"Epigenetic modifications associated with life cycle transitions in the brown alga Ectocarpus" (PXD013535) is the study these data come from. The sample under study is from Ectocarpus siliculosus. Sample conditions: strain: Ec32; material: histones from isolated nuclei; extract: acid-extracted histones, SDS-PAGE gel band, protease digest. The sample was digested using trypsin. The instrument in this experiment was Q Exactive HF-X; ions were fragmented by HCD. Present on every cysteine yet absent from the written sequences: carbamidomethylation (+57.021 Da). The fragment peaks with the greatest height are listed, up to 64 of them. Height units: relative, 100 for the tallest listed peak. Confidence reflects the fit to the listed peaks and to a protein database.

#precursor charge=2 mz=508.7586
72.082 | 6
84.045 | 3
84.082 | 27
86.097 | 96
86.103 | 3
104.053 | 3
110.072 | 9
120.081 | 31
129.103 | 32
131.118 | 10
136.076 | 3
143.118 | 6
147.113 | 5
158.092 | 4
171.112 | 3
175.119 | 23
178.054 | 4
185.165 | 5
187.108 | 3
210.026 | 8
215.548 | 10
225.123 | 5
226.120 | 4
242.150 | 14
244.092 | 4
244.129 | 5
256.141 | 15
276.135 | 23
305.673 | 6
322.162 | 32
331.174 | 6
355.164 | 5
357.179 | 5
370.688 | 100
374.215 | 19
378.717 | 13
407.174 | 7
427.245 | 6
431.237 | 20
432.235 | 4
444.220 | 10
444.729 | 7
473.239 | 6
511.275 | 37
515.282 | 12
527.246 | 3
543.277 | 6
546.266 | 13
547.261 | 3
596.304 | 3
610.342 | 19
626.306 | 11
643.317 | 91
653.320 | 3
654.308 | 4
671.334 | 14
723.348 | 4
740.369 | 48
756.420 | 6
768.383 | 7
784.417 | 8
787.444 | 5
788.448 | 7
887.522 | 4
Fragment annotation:
y1 +R 175.119
y4 +GAA 374.215
y5 +H 511.275
y5 2+ 256.141
y6 +V 610.342
y6 2+ 305.673
y8 2+ +FM 444.729
y9 2+ +G 473.239
b3 +AGF 276.135
b4 +M 407.174
y1-NH3 158.092
V immonium 72.082
M immonium 104.053
H immonium 110.072
F immonium 120.081
First choice: AGFMVHGAAR
ID confidence: secure, 99%
Modifications: none
Theoretical neutral mass: 1015.5022 Da
Share of listed intensity explained: 23%
Bonds covered: 7 of 9
Organism: Ectocarpus siliculosus
Measured neutral mass: 1015.503 Da